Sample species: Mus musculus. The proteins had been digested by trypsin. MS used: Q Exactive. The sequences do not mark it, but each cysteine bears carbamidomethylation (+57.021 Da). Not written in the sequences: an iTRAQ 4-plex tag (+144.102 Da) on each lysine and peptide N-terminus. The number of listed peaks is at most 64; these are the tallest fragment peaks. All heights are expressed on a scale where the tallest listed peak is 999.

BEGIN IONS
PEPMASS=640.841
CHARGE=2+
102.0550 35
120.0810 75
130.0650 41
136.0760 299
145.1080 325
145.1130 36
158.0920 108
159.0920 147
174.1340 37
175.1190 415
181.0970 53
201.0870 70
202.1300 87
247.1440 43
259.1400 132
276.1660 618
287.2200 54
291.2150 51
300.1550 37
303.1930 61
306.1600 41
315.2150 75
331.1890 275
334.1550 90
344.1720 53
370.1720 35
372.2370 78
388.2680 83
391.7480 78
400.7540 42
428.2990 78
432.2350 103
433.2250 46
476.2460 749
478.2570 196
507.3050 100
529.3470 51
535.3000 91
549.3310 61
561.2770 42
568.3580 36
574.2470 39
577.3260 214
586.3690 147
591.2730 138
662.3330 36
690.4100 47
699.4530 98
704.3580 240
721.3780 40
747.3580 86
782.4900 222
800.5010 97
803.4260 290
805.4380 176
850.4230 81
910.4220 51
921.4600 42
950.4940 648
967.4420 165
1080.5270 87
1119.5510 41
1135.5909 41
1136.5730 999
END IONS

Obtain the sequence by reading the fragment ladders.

The precursor m/z of 640.841 at charge 2+ translates to a neutral mass of 1279.667 Da.

y ladder (C-terminus first), start = water + proton (19.018):
y1 175.1190: +156.1012 = R
y2 276.1660: +101.0470 = T
y4 476.2460: +200.0800 = a gap that could be A + E
y5 591.2730: +115.0270 = D
y6 704.3580: +113.0850 = L/I
y7 803.4260: +99.0680 = V
y8 950.4940: +147.0680 = F
Final y -> MH+: 330.18 = W with the terminal +144.10

b ladder, starting at 1.007 for a proton, read from the N-terminus:
b1 331.1890: +330.1817 = W with the terminal +144.10
b2 478.2570: +147.0680 = F
b3 577.3260: +99.0690 = V
b4 690.4100: +113.0840 = L/I
b5 805.4380: +115.0280 = D

What the steps support is WFVLD[200.0800 Da]TR; they leave the rest open. Read L as L or I.

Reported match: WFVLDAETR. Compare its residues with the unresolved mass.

Gap 200.0800 -> AE (200.080)
The peptide's calculated mass is 1279.668 Da.

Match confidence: 99%
Labelled peaks:
  175.1190 y1
  276.1660 y2
  476.2460 y4
  591.2730 y5
  704.3580 y6
  803.4260 y7
  950.4940 y8
  331.1890 b1
  478.2570 b2
  577.3260 b3
  690.4100 b4
  805.4380 b5
  158.0920 y1-NH3
  259.1400 y2-NH3
  574.2470 y5-NH3
  344.1720 y6-NH3++
  303.1930 a1
  549.3310 a3
  201.0870 internal-AE
  247.1440 internal-FV
  300.1550 internal-LDA
  102.0550 imm E
  120.0810 imm F
  159.0920 imm W
  145.1080 whole tag